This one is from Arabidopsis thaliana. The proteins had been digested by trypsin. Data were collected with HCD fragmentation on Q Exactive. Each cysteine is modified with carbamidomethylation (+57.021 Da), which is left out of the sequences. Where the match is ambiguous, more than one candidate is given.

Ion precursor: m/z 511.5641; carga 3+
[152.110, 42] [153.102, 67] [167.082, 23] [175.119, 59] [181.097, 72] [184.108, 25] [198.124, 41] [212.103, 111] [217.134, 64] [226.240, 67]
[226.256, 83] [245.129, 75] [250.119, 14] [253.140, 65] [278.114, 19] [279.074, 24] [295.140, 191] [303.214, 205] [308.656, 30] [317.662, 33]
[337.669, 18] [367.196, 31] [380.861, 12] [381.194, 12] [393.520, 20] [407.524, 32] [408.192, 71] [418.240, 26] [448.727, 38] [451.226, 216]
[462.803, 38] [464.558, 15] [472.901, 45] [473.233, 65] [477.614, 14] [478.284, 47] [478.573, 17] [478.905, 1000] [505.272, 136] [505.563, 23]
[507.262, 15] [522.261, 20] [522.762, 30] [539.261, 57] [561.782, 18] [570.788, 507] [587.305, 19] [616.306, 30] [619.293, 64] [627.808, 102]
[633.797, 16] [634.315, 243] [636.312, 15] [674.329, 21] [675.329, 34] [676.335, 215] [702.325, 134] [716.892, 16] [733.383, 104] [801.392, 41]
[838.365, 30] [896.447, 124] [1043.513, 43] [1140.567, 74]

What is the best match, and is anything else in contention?
  T(ph)PNPFYVESDKR 99%

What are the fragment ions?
[(175.119, "y1"), (303.214, "y2"), (152.110, "y2++"), (418.240, "y3"), (505.272, "y4"), (253.140, "y4++"), (634.315, "y5"), (317.662, "y5++"), (733.383, "y6"), (367.196, "y6++"), (896.447, "y7"), (448.727, "y7++"), (1043.513, "y8"), (522.261, "y8++"), (1140.567, "y9"), (570.788, "y9++"), (380.861, "y9+++"), (627.808, "y10++"), (676.335, "y11++"), (451.226, "y11+++"), (279.074, "b2"), (616.306, "y5-H2O"), (308.656, "y5-H2O++"), (561.782, "y9-H2O++"), (619.293, "y10-NH3++"), (181.097, "b2-H3PO4"), (295.140, "b3-H3PO4"), (539.261, "b5-H3PO4"), (702.325, "b6-H3PO4"), (801.392, "b7-H3PO4"), (478.905, "precursor-H3PO4+++"), (505.563, "precursor-H2O+++"), (184.108, "int PN-CO"), (212.103, "int PN"), (217.134, "int PF-CO"), (245.129, "int PF"), (408.192, "int PFY"), (507.262, "int PFYV"), (381.194, "y9+++ iso1")]